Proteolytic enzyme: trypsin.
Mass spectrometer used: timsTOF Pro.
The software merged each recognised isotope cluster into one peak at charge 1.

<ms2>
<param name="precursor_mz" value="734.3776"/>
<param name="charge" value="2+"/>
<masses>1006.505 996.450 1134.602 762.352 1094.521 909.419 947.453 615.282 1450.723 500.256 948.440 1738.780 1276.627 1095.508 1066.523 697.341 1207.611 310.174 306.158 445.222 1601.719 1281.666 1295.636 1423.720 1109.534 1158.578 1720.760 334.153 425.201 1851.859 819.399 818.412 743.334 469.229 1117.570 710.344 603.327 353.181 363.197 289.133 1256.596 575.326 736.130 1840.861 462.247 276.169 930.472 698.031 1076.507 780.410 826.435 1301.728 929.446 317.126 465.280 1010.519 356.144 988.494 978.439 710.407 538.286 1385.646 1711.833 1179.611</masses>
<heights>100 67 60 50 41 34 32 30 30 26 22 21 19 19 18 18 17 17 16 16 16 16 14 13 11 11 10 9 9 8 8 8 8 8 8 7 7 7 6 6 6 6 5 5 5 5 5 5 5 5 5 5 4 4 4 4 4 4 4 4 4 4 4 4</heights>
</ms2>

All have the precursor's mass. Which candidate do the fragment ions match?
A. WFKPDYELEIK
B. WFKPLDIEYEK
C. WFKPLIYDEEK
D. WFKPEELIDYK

Candidate D, WFKPEELIDYK.

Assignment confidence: near certain, 99%
Annotation: y2 = 310.174 | y3 = 425.201 | y4 = 538.286 | y6 = 780.410 | y8 = 1006.505 | y9 = 1134.602 | y10 = 1281.666 | b2 = 334.153 | b3 = 462.247 | b7 = 930.472 | b9 = 1158.578 | y8-H2O = 988.494 | y9-NH3 = 1117.570 | b3-NH3 = 445.222 | a2 = 306.158 | internal PEE = 356.144 | internal PEEL = 469.229 | internal PEELID = 697.341